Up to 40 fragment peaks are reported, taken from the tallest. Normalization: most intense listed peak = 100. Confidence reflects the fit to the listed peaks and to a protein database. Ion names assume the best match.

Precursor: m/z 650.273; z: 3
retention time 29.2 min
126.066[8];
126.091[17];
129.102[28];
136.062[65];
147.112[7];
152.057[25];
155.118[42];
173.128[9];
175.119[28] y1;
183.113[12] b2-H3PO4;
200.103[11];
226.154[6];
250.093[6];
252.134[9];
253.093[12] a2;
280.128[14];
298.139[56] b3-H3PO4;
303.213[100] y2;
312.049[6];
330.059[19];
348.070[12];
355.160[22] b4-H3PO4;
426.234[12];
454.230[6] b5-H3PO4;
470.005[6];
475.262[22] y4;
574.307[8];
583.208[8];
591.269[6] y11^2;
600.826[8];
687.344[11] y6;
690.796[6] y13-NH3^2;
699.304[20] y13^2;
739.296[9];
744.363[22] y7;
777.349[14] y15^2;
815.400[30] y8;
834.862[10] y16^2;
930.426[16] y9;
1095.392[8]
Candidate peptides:
* S[+79.9663]LDGVSENHDAGPDGDKR [99%]
Mods: phosphorylation on S1
Theoretical neutral mass: 1947.7960 Da
Explained intensity: 53%
Bonds covered: 11 of 17
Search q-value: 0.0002
From protein: Erythrocyte membrane protein band 4.1 like 1 (Epb41l1, A0A2R8VHB6)
Taxon: Mus musculus
Neutral mass: 1947.797 Da

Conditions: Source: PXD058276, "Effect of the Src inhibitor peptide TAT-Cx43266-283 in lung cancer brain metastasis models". Species of origin: Mus musculus. Sample conditions: extract: phosphopeptides (titanium dioxide enrichment). Digest: trypsin. What were the spectra measured on? Q Exactive.